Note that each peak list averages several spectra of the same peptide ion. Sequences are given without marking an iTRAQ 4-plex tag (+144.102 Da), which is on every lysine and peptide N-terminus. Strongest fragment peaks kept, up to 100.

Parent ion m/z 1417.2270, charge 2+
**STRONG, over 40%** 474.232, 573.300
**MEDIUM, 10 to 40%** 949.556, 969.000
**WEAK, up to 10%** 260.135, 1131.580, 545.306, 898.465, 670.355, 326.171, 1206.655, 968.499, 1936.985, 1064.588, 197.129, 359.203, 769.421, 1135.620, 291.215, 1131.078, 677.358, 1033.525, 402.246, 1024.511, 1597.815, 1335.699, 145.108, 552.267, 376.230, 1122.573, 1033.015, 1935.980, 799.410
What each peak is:
mz,ion
291.22,y1
677.36,y4
949.56,y5
1064.59,y6
1135.62,y7
1206.66,y8
1335.70,y9
1935.98,y14
968.50,y14^2+
1033.02,y15^2+
1131.08,y17^2+
260.14,b1
359.20,b2
474.23,b3
573.30,b4
670.36,b5
769.42,b6
898.47,b7
402.25,y2-NH3
1024.51,y15-NH3^2+
1122.57,y17-NH3^2+
545.31,a4
197.13,internal VP
326.17,internal PVE
552.27,internal PVEPE
145.11,tag ion
969.00,y14^2+ isotope
1033.53,y15^2+ isotope
1131.58,y17^2+ isotope
Top candidate: DVDVPVEPEINFEAADKEEQK, probability 0.99
Molecular formula: C116[13C]9H197N28[15N]3O43
Matched intensity: 96%
Cleavages seen: 14 of 20
Order not fixed by the main ion series: P8-F12, E18-Q20

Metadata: Taxon: Plasmodium falciparum. Fragmented using HCD.